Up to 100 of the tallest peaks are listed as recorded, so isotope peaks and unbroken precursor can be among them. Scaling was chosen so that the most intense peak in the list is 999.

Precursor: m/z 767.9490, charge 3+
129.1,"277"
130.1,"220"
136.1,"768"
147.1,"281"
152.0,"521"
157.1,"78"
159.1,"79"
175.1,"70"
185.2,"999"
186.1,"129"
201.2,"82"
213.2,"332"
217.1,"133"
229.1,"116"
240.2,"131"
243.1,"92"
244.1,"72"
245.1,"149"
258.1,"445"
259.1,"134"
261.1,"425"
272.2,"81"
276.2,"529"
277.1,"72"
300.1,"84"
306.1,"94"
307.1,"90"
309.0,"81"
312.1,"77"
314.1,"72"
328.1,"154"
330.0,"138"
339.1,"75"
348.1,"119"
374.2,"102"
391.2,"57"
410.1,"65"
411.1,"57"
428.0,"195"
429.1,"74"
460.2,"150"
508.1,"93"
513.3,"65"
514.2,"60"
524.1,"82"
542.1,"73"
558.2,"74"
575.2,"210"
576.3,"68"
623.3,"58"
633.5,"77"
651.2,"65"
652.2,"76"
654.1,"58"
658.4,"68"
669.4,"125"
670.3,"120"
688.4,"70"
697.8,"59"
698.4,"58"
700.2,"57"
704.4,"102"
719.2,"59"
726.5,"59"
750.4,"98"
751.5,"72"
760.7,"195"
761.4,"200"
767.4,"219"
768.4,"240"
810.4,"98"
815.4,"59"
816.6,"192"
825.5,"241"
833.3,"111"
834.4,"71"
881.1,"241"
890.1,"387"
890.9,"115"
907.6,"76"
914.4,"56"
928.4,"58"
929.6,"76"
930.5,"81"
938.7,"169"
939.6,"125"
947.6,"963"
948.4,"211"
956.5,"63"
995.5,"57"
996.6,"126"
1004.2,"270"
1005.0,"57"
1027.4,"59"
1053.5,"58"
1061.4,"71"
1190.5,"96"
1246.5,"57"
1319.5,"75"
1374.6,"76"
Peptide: VLDEEGS[Phospho]EREFEEDS[Phospho]DEK
Assignment confidence: 99%
Modifications: phosphorylation on S7 and phosphorylation on S15 | Calculated monoisotopic mass: 2300.8247 Da | Precursor error: +0.2 ppm | Source protein: 17S U2 SnRNP complex component HTATSF1 (Htatsf1, Q8BGC0) | Taxon: Mus musculus | Order not shown by the fragments: V1-L2, E4-S7, E8-E13
Fragment annotation: a2 at 185.2, b15-H2O++ at 947.6, y2 at 276.2, y2-H2O at 258.1, b2 at 213.2, y1 at 147.1, y1-H2O at 129.1, y5-H3PO4 at 575.2, b3 at 328.1, y4-H3PO4 at 460.2, y16-H3PO4++ at 996.6, y7-H3PO4 at 833.3, y3-NH3 at 374.2, y6-H3PO4 at 704.4, b7 at 810.4, a3 at 300.1, y10-H3PO4++ at 633.5, b15-H3PO4++ at 907.6, y4 at 558.2, y8-NH3 at 1061.4, y7-H3PO4 isotope at 834.4, y5-H3PO4 isotope at 576.3, b15++ at 956.5, y11-H3PO4++ at 697.8, b13++ at 815.4, y3 at 391.2

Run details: Taxon: Mus musculus. Analysis was carried out on Orbitrap Fusion Lumos. Expect fragment mass errors of up to 0.5 m/z.